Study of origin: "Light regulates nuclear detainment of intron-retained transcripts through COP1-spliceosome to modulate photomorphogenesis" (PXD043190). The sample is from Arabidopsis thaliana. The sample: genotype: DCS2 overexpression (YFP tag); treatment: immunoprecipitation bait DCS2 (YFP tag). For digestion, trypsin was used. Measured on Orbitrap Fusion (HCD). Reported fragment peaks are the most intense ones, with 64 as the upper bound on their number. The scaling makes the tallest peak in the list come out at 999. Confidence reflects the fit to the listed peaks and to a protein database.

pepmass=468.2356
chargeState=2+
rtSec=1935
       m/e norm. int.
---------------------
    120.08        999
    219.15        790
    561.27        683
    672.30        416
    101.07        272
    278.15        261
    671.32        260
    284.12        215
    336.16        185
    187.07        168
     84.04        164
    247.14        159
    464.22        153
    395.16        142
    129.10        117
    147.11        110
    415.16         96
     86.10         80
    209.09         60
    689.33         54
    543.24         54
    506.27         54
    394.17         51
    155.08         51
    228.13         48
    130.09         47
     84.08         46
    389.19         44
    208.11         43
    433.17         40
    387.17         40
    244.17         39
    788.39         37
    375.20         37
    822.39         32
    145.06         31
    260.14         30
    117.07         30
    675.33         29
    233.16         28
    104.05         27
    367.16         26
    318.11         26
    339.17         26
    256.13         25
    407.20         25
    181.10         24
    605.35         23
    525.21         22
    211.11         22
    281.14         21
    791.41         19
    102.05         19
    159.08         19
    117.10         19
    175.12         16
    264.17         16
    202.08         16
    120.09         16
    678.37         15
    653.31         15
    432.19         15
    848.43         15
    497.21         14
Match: FVQPGEMK (99%)
Formula: C42H66N10O12S
Precursor error: -1.7 ppm
Explained intensity: 84%
Cleavages seen: 7 of 7
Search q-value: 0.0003
Order not fixed by the main ion series: none
Fragment annotation:
147.11 → y1
278.15 → y2
407.20 → y3
464.22 → y4
561.27 → y5
281.14 → y5++
689.33 → y6
788.39 → y7
247.14 → b2
375.20 → b3
129.10 → y1-H2O
130.09 → y1-NH3
260.14 → y2-H2O
389.19 → y3-H2O
671.32 → y6-H2O
672.30 → y6-NH3
336.16 → y6-H2O++
219.15 → a2
155.08 → int(PG)
159.08 → int(GE-CO)
187.07 → int(GE)
228.13 → int(VQ)
284.12 → int(PGE)
318.11 → int(GEM)
415.16 → int(PGEM)
84.04 → immonium E-H2O
84.08 → immonium K-NH3
101.07 → immonium Q
102.05 → immonium E
104.05 → immonium M
120.08 → immonium F